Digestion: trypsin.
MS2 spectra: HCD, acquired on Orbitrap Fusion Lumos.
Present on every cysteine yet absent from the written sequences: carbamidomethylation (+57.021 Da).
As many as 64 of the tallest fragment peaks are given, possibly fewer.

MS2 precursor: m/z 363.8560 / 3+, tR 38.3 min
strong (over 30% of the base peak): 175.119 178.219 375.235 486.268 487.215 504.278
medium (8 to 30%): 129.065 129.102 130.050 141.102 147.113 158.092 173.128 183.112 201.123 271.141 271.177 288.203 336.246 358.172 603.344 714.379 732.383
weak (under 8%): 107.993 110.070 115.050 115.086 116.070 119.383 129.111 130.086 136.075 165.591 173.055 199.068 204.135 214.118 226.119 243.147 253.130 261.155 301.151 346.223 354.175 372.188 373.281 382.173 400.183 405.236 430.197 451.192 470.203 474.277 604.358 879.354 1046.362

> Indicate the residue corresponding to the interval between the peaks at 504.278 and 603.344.
The step is 99.066; valine (V) has residue mass 99.068 and matches it.

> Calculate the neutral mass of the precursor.
That works out to 1088.546 Da: (m/z − 1.00728) × 3.

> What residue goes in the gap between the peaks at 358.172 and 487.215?
The gap amounts to 129.043; the matching residue is glutamate (E) at residue mass 129.043.

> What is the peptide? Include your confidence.
DK[+114.0429]EVESLR
Est. probability: 99%

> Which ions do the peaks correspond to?
175.119 y1, 288.203 y2, 375.235 y3, 504.278 y4, 603.344 y5, 732.383 y6, 358.172 b2, 487.215 b3, 158.092 y1-NH3, 271.177 y2-NH3, 486.268 y4-H2O, 714.379 y6-H2O, 173.128 internal-SL-CO, 183.112 internal-SL-H2O, 201.123 internal-SL, 354.175 internal-K[+114.0429]E-H2O, 372.188 internal-K[+114.0429]E

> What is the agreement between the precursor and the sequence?
That is an error of 0.0 ppm, since the calculated m/z is 363.8560.

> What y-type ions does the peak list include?
y1, y2, y3, y4, y5 and y6.